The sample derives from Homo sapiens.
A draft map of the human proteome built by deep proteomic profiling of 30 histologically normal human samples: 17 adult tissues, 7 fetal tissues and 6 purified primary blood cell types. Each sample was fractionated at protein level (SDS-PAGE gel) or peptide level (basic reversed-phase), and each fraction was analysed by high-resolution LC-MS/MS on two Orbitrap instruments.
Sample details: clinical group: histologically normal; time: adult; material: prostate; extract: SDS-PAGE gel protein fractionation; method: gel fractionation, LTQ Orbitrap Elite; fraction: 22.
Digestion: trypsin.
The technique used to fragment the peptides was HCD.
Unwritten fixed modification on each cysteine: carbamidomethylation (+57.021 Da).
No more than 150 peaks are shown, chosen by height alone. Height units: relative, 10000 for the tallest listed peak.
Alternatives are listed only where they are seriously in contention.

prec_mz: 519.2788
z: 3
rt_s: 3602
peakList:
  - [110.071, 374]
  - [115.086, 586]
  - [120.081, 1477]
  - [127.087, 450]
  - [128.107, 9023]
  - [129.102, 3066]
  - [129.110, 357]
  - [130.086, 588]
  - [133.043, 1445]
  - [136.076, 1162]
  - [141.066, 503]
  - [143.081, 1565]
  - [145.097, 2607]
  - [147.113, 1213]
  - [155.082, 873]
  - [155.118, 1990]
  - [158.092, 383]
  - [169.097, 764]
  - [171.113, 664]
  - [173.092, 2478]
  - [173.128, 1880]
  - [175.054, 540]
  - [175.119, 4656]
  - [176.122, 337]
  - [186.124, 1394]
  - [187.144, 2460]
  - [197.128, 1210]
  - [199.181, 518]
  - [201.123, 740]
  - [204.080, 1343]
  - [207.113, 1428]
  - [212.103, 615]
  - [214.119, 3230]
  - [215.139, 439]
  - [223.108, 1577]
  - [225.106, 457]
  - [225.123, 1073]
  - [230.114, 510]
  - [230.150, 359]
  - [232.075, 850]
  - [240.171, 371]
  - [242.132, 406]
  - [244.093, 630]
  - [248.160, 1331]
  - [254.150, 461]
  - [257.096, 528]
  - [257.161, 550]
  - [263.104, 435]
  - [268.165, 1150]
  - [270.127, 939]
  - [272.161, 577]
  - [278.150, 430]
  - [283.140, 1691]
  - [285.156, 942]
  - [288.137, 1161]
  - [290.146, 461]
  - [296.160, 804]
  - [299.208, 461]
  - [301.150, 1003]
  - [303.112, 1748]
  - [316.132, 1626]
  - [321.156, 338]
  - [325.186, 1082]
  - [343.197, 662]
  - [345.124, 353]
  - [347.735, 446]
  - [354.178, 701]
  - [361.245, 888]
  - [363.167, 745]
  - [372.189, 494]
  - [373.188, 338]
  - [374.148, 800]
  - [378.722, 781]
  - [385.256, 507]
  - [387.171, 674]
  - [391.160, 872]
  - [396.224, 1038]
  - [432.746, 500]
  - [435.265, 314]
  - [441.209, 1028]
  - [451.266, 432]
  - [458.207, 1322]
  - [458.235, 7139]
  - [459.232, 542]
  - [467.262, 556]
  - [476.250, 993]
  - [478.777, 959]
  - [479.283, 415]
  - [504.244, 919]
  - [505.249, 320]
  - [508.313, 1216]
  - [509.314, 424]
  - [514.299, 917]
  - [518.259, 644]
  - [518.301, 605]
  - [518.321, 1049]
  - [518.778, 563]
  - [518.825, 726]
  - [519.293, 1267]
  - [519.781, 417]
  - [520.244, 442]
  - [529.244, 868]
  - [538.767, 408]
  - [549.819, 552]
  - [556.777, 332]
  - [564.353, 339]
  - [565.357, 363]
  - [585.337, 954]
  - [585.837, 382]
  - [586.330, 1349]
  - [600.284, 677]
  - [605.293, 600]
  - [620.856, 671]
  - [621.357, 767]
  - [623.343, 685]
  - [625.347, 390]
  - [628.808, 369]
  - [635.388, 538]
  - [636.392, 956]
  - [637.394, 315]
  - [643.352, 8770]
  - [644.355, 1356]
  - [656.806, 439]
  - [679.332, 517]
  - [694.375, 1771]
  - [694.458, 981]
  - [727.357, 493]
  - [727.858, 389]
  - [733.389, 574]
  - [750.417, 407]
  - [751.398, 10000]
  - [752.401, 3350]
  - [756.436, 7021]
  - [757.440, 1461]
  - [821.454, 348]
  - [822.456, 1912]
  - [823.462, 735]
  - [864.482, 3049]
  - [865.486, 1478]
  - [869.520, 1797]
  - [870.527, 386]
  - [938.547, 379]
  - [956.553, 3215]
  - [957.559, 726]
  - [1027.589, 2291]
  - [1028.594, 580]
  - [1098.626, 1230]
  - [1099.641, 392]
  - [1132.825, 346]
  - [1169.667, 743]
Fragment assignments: a1 = 128.11 | y6 = 643.35 | y4 = 458.24 | y7 = 756.44 | y1 = 175.12 | y9 = 956.55 | y10 = 1027.59 | internal SI-CO = 173.13 | y8 = 869.52 | internal CAA = 303.11 | b2 = 316.13 | internal AA = 143.08 | y7 M+1 = 757.44 | C(cam) immonium = 133.04 | internal GK = 186.12 | y6 M+1 = 644.36 | y5 = 586.33 | internal CA-CO = 204.08 | b4 = 458.21 | y11 = 1098.63 | a2 = 288.14 | y4-NH3 = 441.21 | internal AAAS = 301.15 | y9 2+ = 478.78 | y12 2+ = 585.34 | y5-NH3 2+ = 285.16 | y10 2+ = 514.30 | b5 = 529.24 | internal CA = 232.08 | internal CAAA = 374.15 | y7 2+ = 378.72 | y13 2+ M+1 = 621.36 | internal PA = 169.10 | y12 = 1169.67 | internal SI = 201.12 | y9 M+1 = 957.56 | b6 = 600.28 | b3 = 387.17 | y13 2+ = 620.86 | internal LG = 171.11 | internal AASI = 343.20 | internal AAS-H2O = 212.10 | internal AA-CO = 115.09 | y10 M+1 = 1028.59 | internal ASI = 272.16 | y11 2+ = 549.82 | internal AAS = 230.11 | internal ASI-H2O = 254.15 | internal LGK = 299.21 | y2 = 290.15 | y9 2+ M+1 = 479.28 | y6-H2O = 625.35 | y8 M+1 = 870.53 | y1-NH3 = 158.09 | y12 2+ M+1 = 585.84 | y9-H2O = 938.55 | a1 M+1 = 129.11 | y1 M+1 = 176.12 | y8 2+ = 435.27
Peptide matches:
* (ac)-LCAAAASILGKPADR (confidence 99%)
PTMs: acetylation on the N-terminus
Chemical formula: C66H114N20O21S
Precursor error: -2.7 ppm
Share of listed intensity explained: 49%
Bond coverage: 12 of 14
Measured neutral mass: 1554.815 Da
Probably mixed in: GGVADALLYR (2+), giving b3 = 214.12 | y3 = 451.27 | y4 = 564.35 | y5 = 635.39 | y6 = 750.42 | y7 = 821.45